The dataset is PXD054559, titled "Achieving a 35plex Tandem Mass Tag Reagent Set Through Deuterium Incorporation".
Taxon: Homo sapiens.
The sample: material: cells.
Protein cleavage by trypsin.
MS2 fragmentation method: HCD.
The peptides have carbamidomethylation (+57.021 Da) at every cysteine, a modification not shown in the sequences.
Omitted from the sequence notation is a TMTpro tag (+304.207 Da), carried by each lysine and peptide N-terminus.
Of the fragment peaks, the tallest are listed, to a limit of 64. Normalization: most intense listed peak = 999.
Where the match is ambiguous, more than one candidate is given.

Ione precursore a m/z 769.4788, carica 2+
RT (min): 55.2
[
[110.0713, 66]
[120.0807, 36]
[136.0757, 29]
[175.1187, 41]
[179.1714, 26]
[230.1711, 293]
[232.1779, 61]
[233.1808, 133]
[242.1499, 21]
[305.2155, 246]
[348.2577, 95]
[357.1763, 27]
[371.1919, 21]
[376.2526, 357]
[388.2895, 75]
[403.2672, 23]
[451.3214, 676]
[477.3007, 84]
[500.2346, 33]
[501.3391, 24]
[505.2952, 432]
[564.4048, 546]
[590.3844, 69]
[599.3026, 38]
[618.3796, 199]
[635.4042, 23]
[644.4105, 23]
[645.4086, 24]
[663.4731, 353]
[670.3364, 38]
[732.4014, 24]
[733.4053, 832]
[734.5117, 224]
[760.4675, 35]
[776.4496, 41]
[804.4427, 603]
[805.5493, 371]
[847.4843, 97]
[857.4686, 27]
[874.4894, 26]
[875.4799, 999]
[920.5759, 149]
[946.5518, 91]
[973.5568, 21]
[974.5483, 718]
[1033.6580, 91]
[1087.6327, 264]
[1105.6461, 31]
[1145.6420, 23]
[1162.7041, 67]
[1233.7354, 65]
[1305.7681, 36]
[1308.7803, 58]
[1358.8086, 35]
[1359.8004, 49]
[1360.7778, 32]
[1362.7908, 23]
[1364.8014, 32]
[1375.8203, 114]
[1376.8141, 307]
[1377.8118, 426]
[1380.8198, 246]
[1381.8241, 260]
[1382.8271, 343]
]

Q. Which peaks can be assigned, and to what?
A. internal AAV = 242.1499; whole tag = 305.2155; a1 = 348.2577; internal DAAV = 357.1763; internal LDAA = 371.1919; b1 = 376.2526; y1 = 451.3214; a2 = 477.3007; b2 = 505.2952; y2 = 564.4048; a3 = 590.3844; b3 = 618.3796; y3 = 663.4731; b4 = 733.4053; y4 = 734.5117; prec-H2O^2 = 760.4675; a5 = 776.4496; b5 = 804.4427; y5 = 805.5493; a6 = 847.4843; b6-H2O = 857.4686; b6 = 875.4799; y6 = 920.5759; a7 = 946.5518; b7 = 974.5483; y7 = 1033.6580; b8 = 1087.6327; y8 = 1162.7041

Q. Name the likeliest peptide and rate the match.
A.
1) AELDAAVLK 0.99

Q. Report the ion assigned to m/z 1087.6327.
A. m/z: 1087.6327 | Ion: b8 | Description: the first 8 residues (AELDAAVL), charge 1+

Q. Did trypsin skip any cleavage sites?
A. It has none.